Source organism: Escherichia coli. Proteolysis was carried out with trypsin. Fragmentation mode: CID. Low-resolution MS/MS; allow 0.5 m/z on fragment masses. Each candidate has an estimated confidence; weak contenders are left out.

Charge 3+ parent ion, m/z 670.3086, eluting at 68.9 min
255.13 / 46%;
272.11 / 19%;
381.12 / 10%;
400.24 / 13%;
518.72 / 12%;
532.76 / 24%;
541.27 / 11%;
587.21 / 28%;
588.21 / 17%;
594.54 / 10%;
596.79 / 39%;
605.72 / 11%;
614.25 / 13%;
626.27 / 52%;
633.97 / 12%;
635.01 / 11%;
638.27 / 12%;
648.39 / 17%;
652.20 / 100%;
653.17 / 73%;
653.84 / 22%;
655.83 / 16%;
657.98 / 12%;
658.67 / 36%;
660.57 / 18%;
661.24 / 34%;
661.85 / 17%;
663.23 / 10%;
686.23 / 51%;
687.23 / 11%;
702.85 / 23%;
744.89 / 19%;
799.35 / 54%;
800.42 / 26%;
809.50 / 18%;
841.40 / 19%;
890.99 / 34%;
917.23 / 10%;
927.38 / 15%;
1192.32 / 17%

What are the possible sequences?
EVM[Dioxidation]EYHNFQLVNYYK
Est. probability: 90%

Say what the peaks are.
{"799.35": "y6", "686.23": "y5", "596.79": "b9-H2O^2+", "890.99": "y13^2+", "587.21": "y4", "800.42": "y6 isotope", "532.76": "b8-H2O^2+", "702.85": "b11-H2O^2+", "744.89": "y11^2+", "841.40": "b13-H2O^2+", "809.50": "y12^2+", "1192.32": "b9-H2O", "927.38": "y7", "400.24": "y6^2+", "687.23": "y5 isotope", "605.72": "b9^2+", "594.54": "y13^3+ or y9^2+", "663.23": "y10^2+", "917.23": "b7-H2O"}

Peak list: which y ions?
y4, y5, y6, y7, y10, y11, y12 and y13.